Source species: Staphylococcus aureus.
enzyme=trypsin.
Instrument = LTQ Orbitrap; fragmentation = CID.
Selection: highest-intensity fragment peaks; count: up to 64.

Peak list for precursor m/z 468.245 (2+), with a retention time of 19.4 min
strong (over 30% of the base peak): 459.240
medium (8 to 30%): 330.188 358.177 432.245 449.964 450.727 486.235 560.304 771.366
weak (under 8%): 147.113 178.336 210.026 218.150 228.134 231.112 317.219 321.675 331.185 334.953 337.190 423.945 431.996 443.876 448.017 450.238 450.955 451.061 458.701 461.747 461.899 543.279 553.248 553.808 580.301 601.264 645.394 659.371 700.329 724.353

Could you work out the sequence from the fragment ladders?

For the precursor at m/z 468.245 in charge state 2+, the neutral mass is 934.475 Da.

y series, read from the C-terminus, beginning at water plus a proton (19.018):
y1 147.113: +128.095 = K
y2 218.150: +71.037 = A
y3 317.219: +99.069 = V
y4 432.245: +115.026 = D
y5 560.304: +128.059 = Q
y6 659.371: +99.067 = V
How far from the last y ion to MH+? 276.11 = a gap (could be E + F, in either order)

These steps get as far as (276.11 Da)VQDVAK, leaving the gaps open.

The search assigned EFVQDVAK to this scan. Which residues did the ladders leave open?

276.11 = EF (calculated 276.111)
The whole peptide comes to 934.476 Da, against 934.475 measured.

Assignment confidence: 99%
Fragment assignments: 459.240 [p-H2O 2+]; 560.304 [y5]; 432.245 [y4]; 358.177 [b3-H2O]; 771.366 [b7-H2O]; 486.235 [b4-H2O]; 330.188 [y6 2+]; 700.329 [b6-H2O]; 659.371 [y6]; 218.150 [y2]; 601.264 [b5-H2O]; 543.279 [y5-NH3]; 317.219 [y3]; 147.113 [y1]; 228.134 [internal VQ]; 321.675 [y6-NH3 2+]